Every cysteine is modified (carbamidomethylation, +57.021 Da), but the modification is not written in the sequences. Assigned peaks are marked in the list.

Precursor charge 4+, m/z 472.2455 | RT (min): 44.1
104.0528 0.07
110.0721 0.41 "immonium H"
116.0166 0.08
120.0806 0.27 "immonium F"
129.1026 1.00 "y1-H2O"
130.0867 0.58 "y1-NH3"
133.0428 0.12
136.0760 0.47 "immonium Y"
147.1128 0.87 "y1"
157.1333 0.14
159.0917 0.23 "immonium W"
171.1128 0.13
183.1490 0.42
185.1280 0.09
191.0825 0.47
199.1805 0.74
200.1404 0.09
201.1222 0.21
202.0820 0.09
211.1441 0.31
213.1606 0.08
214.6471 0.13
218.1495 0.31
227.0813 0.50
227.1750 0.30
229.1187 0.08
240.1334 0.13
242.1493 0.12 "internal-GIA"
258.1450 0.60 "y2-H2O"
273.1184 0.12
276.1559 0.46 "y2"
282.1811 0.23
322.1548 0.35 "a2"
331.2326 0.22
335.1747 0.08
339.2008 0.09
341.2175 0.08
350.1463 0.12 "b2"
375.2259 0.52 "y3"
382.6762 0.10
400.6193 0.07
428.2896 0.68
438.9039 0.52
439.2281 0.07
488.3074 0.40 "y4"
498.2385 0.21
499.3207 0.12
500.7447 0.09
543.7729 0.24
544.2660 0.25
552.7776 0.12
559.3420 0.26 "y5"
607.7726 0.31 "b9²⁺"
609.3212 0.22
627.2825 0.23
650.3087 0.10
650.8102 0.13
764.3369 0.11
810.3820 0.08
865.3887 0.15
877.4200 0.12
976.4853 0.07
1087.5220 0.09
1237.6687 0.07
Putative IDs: {"YWKEHHFEGIALVEK": 0.99}
Theoretical neutral mass: 1884.9523 Da; Error: +0.3 ppm; Backbone bonds with an ion: 7 of 14; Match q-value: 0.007; Protein: Aldo-keto reductase family 7 member A3 (AKR7A3, O95154); Protein's organism: Homo sapiens

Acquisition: The sample under study is from Homo sapiens. Experimental condition: run type: fraction series; material: kidney cortex biopsy, pooled; fraction: gel slice 16. Proteins were digested with trypsin. What were the spectra measured on? Q Exactive HF.